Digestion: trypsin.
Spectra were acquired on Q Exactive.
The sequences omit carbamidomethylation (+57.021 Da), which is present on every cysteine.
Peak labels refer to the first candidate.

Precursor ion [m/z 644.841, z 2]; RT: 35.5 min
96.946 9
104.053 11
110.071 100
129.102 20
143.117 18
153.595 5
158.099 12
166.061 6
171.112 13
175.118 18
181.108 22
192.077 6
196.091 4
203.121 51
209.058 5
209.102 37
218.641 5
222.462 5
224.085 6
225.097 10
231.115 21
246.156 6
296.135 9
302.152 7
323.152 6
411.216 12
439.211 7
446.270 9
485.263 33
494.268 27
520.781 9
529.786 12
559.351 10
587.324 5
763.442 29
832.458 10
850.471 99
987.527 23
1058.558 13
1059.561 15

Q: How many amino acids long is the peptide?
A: 12 residues long.

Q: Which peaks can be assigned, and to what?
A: y1 +R 175.118, y2 +A 246.156, y4 +TV 446.270, y5 +I 559.351, y7 +GF 763.442, y8 +S 850.471, y9 +H 987.527, y9++ 494.268, y10 +A 1058.558, y10++ 529.786, b2 +MV 231.115, b3 +A 302.152, b4 +H 439.211, y8-H2O 832.458, y9-H2O++ 485.263, y10-H2O++ 520.781, a2 203.121, a4 411.216, internal VA-CO 143.117, internal VA 171.112, internal AH-CO 181.108, internal AH 209.102, internal HS 225.097, internal AHS 296.135, imm M 104.053, imm H 110.071, y10 isotope 1059.561

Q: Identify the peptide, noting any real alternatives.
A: MVAHSGFITVAR
Chance of being right: 99%

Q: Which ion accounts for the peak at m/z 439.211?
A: The ion observed at m/z 439.211 is b4. It represents the first 4 residues (MVAH), charge 1+.

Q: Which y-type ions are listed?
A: y1, y2, y4, y5, y7, y8, y9 and y10.

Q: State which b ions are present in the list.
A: b2, b3 and b4.